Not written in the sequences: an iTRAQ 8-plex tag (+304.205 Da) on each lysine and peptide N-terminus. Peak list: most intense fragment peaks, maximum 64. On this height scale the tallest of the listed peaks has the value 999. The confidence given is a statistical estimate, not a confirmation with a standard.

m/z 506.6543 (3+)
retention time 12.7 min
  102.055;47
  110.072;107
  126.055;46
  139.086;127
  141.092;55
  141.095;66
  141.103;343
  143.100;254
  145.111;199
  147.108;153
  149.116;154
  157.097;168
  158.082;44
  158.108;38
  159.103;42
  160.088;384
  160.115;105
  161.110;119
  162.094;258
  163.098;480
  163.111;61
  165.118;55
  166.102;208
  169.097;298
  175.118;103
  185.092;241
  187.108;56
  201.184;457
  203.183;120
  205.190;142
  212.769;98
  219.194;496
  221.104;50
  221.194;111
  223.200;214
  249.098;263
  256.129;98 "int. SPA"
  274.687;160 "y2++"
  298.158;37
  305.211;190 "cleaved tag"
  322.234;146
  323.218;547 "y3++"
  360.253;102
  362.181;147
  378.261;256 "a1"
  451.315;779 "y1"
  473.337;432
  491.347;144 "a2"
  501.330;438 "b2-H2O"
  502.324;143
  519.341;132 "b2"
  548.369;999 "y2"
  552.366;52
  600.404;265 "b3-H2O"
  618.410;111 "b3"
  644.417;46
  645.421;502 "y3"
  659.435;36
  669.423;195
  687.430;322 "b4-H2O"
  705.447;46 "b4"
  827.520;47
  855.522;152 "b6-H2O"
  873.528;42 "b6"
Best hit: TIVSPAPPK
Confidence: almost certain, 99%
PTMs: only the fixed ones
Formula: C56[13C]14H120N16[15N]2O18
Theoretical neutral mass: 1516.9438 Da
Error: -1.8 ppm
Explained intensity: 41%
Cleavages seen: 6 of 8
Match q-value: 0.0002
Protein match: Myelin basic protein (A0A3Q1EK22)
Protein positions: 74-82
Organism: Acanthochromis polyacanthus
Measured neutral mass: 1516.941 Da
Residues the ladder does not order: T1-I2, P5-A6

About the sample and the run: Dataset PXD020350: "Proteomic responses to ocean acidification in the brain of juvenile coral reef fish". organism=Acanthochromis polyacanthus. Recorded for this sample: material: whole brain; time: juvenile, 5 weeks old; extract: protein, tryptic peptides, SCX fractionated; mixed channels: control and elevated CO2 (short-term, long-term, inter-generational) for sensitive and tolerant parental phenotypes. Peptides were generated by digestion with trypsin. Instrument of acquisition: Q Exactive HF.